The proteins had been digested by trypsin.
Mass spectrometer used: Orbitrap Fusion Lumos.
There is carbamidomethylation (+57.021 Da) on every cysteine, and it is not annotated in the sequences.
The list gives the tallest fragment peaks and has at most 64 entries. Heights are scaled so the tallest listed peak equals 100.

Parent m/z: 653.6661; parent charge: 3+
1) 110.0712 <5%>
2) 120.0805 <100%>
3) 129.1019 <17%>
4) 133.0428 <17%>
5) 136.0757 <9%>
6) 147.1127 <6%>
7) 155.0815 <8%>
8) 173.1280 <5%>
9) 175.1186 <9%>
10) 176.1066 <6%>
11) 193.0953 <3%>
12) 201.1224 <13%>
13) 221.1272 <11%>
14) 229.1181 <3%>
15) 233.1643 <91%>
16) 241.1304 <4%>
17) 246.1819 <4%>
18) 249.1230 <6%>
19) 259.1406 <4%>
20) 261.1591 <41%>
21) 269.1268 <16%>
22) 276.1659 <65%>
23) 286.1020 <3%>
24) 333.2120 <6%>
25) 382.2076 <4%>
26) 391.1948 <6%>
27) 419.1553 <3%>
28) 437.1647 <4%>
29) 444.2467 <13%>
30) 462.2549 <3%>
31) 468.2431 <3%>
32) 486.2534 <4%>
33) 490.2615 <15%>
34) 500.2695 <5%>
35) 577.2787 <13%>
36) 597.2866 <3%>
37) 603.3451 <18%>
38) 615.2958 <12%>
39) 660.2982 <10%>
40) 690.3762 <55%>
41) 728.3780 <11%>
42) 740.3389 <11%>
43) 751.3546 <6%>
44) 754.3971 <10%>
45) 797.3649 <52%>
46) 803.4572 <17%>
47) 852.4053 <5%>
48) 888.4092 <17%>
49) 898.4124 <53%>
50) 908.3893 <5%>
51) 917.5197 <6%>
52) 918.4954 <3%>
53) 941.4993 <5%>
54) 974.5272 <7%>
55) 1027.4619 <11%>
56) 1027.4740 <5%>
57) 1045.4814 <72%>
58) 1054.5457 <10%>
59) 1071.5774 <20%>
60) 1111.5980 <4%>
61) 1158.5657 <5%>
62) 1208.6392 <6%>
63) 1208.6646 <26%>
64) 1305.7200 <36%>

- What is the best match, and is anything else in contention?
  DLKEELCPGNLSLVDTR
Confidence: very high, 99%

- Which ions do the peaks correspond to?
  133.0428 -> immonium C(cam), 175.1186 -> y1, 201.1224 -> a2, 229.1181 -> b2, 259.1406 -> y2-NH3, 276.1659 -> y2, 382.2076 -> PGNL internal, 391.1948 -> y3, 468.2431 -> b4-H2O, 486.2534 -> b4, 490.2615 -> y4, 500.2695 -> LKEE internal, 597.2866 -> b5-H2O, 603.3451 -> y5, 615.2958 -> b5, 690.3762 -> y6, 728.3780 -> b6, 803.4572 -> y7, 888.4092 -> b7, 974.5272 -> y9, 1054.5457 -> y10-NH3, 1071.5774 -> y10

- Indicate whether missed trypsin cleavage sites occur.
  Yes, 1; the enzyme did not cut after K3.

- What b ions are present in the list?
  b2, b4, b5, b6 and b7.